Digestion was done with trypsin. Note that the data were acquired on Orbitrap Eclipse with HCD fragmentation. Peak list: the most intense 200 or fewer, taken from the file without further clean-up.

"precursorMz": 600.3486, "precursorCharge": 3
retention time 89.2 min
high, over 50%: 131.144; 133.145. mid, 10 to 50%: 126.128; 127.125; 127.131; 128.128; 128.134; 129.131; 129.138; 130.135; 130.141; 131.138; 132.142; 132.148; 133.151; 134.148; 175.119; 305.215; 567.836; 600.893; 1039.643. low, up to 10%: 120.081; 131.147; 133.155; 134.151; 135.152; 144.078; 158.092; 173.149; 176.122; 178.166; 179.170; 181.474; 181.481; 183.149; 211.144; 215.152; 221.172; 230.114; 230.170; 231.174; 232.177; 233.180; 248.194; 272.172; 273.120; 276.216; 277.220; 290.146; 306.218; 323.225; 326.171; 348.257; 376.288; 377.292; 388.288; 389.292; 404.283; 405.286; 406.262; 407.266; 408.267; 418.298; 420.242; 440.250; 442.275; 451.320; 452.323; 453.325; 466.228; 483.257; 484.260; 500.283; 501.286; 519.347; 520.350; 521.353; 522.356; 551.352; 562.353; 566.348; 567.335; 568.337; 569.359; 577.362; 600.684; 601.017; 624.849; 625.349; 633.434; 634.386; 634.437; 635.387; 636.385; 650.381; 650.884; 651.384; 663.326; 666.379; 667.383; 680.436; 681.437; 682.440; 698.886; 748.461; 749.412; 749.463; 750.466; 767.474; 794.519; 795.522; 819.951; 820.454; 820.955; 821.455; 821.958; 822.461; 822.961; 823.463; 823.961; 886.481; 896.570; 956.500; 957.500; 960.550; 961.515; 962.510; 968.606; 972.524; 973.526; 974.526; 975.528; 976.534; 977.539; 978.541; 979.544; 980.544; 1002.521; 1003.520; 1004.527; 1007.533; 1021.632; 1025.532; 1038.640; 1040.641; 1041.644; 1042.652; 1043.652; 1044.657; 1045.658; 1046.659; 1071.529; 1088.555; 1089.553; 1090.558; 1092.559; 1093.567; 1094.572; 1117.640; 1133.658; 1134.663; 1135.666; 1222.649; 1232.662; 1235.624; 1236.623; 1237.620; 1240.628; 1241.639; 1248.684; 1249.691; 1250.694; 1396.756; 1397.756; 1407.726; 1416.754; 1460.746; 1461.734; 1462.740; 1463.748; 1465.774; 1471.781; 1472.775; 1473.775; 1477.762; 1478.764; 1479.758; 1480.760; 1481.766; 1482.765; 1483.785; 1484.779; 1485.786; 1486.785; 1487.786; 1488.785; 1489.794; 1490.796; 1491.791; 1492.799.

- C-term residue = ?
  Arginine, written R.

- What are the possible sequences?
  (tmtpro)-VFN(deam)GSGK(tmtpro)PIDR
Probability: 99%

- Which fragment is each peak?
  175.119 (y_1), 290.146 (y_2), 500.283 (y_4), 1133.658 (y_8), 567.335 (y_8(2+)), 1248.684 (y_9), 624.849 (y_9(2+)), 404.283 (b_1), 551.352 (b_2), 666.379 (b_3), 650.381 (b_7(2+)), 158.092 (y_1-NH3), 273.120 (y_2-NH3), 483.257 (y_4-NH3), 376.288 (a_1), 326.171 (PID internal), 577.362 (SGK(tmtpro) internal), 634.386 (GSGK(tmtpro) internal), 120.081 (imm F), 305.215 (cleaved tag), 126.128 (tag reporter), 127.125 (tag reporter), 127.131 (tag reporter), 128.128 (tag reporter), 128.134 (tag reporter), 129.131 (tag reporter), 129.138 (tag reporter), 130.135 (tag reporter), 130.141 (tag reporter), 131.138 (tag reporter), 131.144 (tag reporter), 131.147 (tag reporter), 132.142 (tag reporter), 132.148 (tag reporter), 133.145 (tag reporter), 133.151 (tag reporter), 133.155 (tag reporter), 134.148 (tag reporter), 134.151 (tag reporter), 135.152 (tag reporter), 176.122 (y_1 isotope), 306.218 (cleaved tag isotope), 377.292 (a_1 isotope), 405.286 (b_1 isotope), 484.260 (y_4-NH3 isotope), 501.286 (y_4 isotope), 635.387 (GSGK(tmtpro) internal isotope), 636.385 (GSGK(tmtpro) internal 2nd isotope)

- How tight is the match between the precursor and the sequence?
  The calculated m/z comes out at 600.3484, for an error of +0.3 ppm.

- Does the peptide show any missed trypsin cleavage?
  No missed cleavages.

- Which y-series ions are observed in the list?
  y1, y2, y4, y8 and y9.

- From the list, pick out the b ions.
  b1, b2, b3 and b7.